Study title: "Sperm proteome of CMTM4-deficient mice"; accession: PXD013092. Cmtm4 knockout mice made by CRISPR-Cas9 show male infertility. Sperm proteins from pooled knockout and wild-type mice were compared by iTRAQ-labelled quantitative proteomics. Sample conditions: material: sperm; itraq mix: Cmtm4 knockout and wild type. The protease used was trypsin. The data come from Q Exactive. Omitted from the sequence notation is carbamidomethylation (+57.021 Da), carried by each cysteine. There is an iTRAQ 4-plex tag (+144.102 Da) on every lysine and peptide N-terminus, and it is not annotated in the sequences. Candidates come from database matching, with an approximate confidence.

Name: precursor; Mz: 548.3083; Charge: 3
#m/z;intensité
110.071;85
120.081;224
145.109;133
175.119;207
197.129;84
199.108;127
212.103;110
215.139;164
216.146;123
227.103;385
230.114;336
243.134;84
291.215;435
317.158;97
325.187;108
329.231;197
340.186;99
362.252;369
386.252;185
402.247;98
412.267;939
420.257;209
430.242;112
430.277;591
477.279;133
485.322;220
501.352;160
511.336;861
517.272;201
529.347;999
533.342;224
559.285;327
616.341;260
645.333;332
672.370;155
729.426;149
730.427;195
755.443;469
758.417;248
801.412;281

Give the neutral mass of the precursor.
1641.903 Da, calculated as (m/z − 1.00728) × 3.

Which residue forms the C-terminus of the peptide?
Arginine, R.

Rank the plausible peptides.
GDLELEIIVLNDR 99%

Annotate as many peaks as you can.
- 175.12: y1+
- 517.27: y4+
- 616.34: y5+
- 729.43: y6+
- 317.16: b2+
- 430.24: b3+
- 559.29: b4+
- 672.37: b5+
- 801.41: b6+
- 477.28: y8-H2O++
- 402.25: a3+
- 145.11: tag ion

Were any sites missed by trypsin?
Missed cleavages: none.